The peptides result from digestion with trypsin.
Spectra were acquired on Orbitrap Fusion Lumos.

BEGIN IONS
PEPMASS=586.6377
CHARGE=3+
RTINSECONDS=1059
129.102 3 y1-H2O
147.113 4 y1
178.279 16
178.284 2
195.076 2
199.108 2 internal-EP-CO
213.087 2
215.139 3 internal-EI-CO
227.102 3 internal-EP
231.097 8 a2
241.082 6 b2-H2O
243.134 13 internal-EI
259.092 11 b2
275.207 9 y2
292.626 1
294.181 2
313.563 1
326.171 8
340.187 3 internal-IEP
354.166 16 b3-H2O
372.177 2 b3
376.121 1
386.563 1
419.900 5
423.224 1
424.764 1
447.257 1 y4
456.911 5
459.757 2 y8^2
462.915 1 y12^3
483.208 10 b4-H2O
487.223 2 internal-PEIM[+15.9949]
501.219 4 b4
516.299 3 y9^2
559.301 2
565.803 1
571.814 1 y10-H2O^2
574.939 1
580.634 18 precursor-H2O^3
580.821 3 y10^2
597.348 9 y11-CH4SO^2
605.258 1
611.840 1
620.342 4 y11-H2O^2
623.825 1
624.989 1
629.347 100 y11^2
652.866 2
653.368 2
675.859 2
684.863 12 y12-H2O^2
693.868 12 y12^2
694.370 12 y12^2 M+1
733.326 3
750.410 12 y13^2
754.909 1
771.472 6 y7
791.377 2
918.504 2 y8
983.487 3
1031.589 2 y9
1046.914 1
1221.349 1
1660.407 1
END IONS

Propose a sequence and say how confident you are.
* EEIEPEIM[+15.9949]PVKGDKK - confident, 99%